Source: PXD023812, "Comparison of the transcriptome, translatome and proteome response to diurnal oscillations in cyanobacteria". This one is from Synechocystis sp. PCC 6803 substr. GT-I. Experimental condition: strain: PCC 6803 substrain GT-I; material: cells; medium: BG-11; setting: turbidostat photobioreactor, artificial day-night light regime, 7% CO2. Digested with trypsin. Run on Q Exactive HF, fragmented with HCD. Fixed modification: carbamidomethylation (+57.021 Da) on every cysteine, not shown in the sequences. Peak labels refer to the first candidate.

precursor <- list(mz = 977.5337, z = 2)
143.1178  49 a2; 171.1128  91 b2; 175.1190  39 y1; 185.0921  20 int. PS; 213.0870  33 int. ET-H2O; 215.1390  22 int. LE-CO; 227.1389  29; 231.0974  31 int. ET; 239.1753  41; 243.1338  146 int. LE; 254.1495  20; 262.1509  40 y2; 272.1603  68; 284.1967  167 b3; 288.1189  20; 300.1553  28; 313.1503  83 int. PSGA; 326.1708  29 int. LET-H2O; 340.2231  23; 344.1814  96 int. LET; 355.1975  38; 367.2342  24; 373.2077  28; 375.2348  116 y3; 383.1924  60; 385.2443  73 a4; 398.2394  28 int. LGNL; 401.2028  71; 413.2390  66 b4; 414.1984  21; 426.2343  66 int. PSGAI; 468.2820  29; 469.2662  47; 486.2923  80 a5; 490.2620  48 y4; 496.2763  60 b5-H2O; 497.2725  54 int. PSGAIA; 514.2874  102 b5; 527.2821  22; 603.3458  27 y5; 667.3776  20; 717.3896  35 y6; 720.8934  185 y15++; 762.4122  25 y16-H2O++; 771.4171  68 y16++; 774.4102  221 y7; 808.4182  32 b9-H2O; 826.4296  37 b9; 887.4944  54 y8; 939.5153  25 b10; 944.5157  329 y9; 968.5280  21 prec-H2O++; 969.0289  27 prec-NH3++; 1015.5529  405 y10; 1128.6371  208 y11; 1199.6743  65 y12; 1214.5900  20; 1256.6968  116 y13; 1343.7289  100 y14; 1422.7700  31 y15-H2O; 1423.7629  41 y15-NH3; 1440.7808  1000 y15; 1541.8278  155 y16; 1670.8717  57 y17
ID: GLLETPSGAIAGLGNLDLSR (prob. 0.99)
Modifications: none; Formula: C84H144N24O29; Calculated mass: 1953.0531 Da; Error: -0.1 ppm; Share of listed intensity explained: 89%; Bond coverage: 18 of 19; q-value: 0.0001; Protein: Bifunctional NAD(P)H-hydrate repair enzyme Nnr (nnr, P74217); Protein's organism: Synechocystis sp.; Neutral mass: 1953.053 Da